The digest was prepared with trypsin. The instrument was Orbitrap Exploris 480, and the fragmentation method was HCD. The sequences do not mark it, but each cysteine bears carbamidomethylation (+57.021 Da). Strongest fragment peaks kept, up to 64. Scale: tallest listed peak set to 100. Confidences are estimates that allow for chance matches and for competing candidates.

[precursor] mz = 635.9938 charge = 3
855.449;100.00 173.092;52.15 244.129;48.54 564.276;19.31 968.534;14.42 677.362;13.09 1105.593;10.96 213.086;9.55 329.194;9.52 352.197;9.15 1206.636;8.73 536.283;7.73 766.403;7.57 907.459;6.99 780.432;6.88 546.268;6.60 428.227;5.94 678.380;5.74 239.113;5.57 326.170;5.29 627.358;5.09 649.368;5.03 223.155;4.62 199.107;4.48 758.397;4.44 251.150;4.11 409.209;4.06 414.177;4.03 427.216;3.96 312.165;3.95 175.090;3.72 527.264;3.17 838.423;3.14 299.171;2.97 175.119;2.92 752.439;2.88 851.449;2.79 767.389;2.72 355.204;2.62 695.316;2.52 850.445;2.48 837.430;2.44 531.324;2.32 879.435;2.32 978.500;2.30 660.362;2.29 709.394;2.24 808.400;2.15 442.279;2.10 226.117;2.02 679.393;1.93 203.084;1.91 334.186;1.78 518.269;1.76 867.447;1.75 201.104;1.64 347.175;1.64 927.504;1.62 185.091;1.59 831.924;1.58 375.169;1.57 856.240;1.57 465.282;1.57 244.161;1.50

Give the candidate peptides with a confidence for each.
TAAMPDITHIPMGQIPGR (confidence 99%)

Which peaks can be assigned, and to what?
855.449 → y8
173.092 → b2
244.129 → b3
564.276 → int PDITH
968.534 → y9
677.362 → int PDITHI
1105.593 → y10
213.086 → int PD
329.194 → y3
352.197 → int ITH
1206.636 → y11
766.403 → y14^2+
428.227 → y8^2+
239.113 → int TH
326.170 → int PDI
627.358 → y6
223.155 → int HI-28
758.397 → y7
251.150 → int HI
414.177 → int PMGQ
427.216 → int PDIT
312.165 → y3-17
175.090 → int AM-28
527.264 → int PMGQI
838.423 → y8-17
299.171 → int GQI
175.119 → y1
660.362 → y12^2+
442.279 → y4
226.117 → b3-18
203.084 → int AM
334.186 → int ITH-18
867.447 → y16^2+
347.175 → a4
185.091 → int PD-28
831.924 → y15^2+
375.169 → b4
465.282 → int ITHI
Likely co-fragmented peptide: VRPGVEAAFAGGDFTAALR/3 at m/z 635.67, with y5 531.324, b7 709.394, b8 780.432, y8 850.445, y9 907.459, b9 927.504, y10 978.500